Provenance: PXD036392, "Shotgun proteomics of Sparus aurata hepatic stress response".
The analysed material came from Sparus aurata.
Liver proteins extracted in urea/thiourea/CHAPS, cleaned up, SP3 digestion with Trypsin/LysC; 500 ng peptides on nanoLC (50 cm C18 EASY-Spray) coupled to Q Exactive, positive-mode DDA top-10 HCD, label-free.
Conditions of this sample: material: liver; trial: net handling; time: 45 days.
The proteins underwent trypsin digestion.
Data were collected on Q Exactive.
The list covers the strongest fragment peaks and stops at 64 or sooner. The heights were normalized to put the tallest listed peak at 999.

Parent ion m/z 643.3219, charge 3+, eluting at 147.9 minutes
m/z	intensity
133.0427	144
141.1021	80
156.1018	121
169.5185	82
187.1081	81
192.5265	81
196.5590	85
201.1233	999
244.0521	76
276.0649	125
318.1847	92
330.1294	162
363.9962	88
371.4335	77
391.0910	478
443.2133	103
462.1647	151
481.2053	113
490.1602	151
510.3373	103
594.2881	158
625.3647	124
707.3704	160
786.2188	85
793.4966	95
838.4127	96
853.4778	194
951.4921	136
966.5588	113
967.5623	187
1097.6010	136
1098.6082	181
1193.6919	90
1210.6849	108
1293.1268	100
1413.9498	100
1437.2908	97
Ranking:
- DIC(cam)DDVLMLLDDHLIK | 0.90
PTMs: carbamidomethylation on C3
Monoisotopic mass: 1926.9431 Da
Mass error: +0.4 ppm
Matched intensity: 56%
Cleavages seen: 6 of 15
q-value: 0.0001
Neutral mass: 1926.944 Da
Fragment annotation: C(cam) immonium 133.0427; a2+ 201.1233; internal DDV 330.1294; internal C(cam)DD 391.0910; internal DDVL 443.2133; internal LDDH 481.2053; internal C(cam)DDV 490.1602; y4+ 510.3373; y5+ 625.3647; y7+ 853.4778; y8+ 966.5588; y9+ 1097.6010; y9+ M+1 1098.6082; y10+ 1210.6849